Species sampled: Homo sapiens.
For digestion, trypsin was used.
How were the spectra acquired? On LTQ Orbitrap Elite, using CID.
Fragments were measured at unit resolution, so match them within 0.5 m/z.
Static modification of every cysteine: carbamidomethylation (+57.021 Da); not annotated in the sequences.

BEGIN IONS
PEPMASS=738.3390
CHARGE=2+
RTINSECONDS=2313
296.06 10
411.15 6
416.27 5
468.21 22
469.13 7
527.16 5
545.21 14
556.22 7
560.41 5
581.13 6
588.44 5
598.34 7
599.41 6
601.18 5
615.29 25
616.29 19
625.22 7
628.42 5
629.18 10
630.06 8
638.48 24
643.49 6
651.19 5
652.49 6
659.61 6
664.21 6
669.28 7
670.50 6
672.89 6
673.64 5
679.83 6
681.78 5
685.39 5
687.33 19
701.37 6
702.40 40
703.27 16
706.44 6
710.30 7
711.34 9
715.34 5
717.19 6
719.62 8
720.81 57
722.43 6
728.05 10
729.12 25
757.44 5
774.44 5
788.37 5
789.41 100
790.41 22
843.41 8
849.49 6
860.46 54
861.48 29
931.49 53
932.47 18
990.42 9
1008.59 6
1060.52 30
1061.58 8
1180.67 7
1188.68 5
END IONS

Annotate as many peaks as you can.
296.06 (y2 +DR(+6)); 411.15 (y3 +D); 468.21 (y4 +G); 615.29 (y5 +F); 702.40 (y6 +S); 789.41 (y7 +S); 860.46 (y8 +A); 931.49 (y9 +A); 1060.52 (y10 +E); 1188.68 (y11 +Q); 638.48 (y12²⁺ +S); 681.78 (y13²⁺ +S); 416.27 (b4); 545.21 (b5 +E); 616.29 (b6 +A); 687.33 (b7 +A); 774.44 (b8 +S); 1008.59 (b10 +SF); 1180.67 (b12 +GD); 685.39 (y6-NH3); 669.28 (b7-H2O); 757.44 (b8-NH3); 990.42 (b10-H2O); 729.12 (precursor-H2O²⁺); 469.13 (y4 iso1); 703.27 (y6 iso1); 790.41 (y7 iso1); 932.47 (y9 iso1); 1061.58 (y10 iso1)

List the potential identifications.
LSSQEAASSFGDDR(+6) (almost certain)

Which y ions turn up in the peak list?
y2, y3, y4, y5, y6, y7, y8, y9, y10, y11, y12 and y13.

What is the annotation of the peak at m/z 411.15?
Ion: y3. m/z: 411.15. Corresponds to the last 3 residues (DDR), charge 1+.